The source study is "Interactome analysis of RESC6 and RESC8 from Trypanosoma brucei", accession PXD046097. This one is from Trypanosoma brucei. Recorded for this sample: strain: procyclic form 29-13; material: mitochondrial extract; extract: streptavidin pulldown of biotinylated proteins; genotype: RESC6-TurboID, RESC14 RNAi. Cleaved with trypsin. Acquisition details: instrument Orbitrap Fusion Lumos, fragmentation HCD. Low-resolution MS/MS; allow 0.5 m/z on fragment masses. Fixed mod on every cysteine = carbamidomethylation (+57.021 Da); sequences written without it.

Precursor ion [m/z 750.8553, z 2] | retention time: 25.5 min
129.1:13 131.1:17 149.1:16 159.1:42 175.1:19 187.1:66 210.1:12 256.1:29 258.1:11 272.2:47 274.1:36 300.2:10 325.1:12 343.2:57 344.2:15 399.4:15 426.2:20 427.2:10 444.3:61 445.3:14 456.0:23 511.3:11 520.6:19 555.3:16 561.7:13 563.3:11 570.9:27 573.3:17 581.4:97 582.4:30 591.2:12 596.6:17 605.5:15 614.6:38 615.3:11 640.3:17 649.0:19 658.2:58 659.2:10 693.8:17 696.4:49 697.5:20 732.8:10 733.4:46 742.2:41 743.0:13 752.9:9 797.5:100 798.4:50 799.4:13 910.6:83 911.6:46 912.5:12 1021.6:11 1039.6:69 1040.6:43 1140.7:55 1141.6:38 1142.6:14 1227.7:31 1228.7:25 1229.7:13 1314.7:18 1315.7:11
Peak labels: 175.1: y1, 272.2: y2, 444.3: y4, 581.4: y5, 696.4: y6, 797.5: y7, 399.4: y7++, 910.6: y8, 456.0: y8++, 1039.6: y9, 520.6: y9++, 1140.7: y10, 1227.7: y11, 614.6: y11++, 1314.7: y12, 658.2: y12++, 187.1: b2, 274.1: b3, 591.2: b6, 615.3: b12++, 426.2: y4-H2O, 605.5: y11-H2O++, 649.0: y12-H2O++, 256.1: b3-H2O, 573.3: b6-H2O, 159.1: a2, 563.3: a6, 343.2: y3 or b4-H2O, 570.9: y10++ or b11-H2O++, 742.2: precursor-H2O++, 445.3: y4 13C, 582.4: y5 13C, 697.5: y6 13C, 798.4: y7 13C, 911.6: y8 13C, 1040.6: y9 13C, 1141.6: y10 13C, 1228.7: y11 13C, 1315.7: y12 13C
Peptide: DASSTELTDHTAPR
Posterior probability: 0.99
Other contenders: n/a
PTMs: none
Molecular formula: C60H97N19O26
Explained intensity: 80%
Backbone bonds with an ion: 11 of 13
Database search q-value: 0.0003
Precursor neutral mass: 1499.696 Da